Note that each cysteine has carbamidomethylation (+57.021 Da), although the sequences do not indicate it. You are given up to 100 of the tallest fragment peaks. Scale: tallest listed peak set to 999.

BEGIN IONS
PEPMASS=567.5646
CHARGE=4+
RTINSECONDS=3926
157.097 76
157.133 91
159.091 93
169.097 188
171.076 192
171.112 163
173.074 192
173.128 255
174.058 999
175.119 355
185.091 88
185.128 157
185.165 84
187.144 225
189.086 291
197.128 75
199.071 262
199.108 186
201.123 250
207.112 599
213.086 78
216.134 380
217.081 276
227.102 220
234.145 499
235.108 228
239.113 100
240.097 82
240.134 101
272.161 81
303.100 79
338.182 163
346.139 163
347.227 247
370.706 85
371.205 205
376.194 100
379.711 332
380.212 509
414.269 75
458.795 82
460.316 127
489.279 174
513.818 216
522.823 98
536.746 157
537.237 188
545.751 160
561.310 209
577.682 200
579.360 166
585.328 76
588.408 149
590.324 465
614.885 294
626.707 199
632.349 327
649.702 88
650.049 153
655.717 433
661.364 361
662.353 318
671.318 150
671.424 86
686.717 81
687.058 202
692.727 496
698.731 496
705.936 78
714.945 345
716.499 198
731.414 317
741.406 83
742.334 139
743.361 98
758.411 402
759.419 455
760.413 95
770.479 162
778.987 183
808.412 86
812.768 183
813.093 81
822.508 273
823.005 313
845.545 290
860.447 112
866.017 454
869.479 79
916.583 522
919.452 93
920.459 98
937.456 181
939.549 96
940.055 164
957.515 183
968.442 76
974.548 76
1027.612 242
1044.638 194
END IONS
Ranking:
1. (+42.01)-MESFSSKSLALQAEKKLLSK (confidence 99%)
Mods: acetylation on the N-terminus | Calculated mass: 2266.2243 Da | Backbone bonds with an ion: 18 of 19 | Taxon: Homo sapiens
Peak identities: 174.058 -> b1; 216.134 -> y2-H2O; 234.145 -> y2; 272.161 -> int. SLA; 303.100 -> b2; 347.227 -> y3; 414.269 -> y7-H2O^2; 458.795 -> y8^2; 460.316 -> y4; 513.818 -> y9-H2O^2; 522.823 -> y9^2; 577.682 -> y16^3; 579.360 -> y10^2; 588.408 -> y5; 614.885 -> y11^2; 626.707 -> y17^3; 655.717 -> y18^3; 671.424 -> y12^2; 698.731 -> y19^3; 705.936 -> y13-H2O^2; 714.945 -> y13^2; 716.499 -> y6; 770.479 -> y14-NH3^2; 778.987 -> y14^2; 822.508 -> y15^2; 823.005 -> y15^2 M+1; 845.545 -> y7; 866.017 -> y16^2; 916.583 -> y8; 939.549 -> y17^2; 940.055 -> y17^2 M+1; 974.548 -> y18-NH3^2; 1027.612 -> y9-NH3; 1044.638 -> y9

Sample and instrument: The sample material stems from Homo sapiens. Enzyme used for proteolysis: trypsin. Ions fragmented via HCD.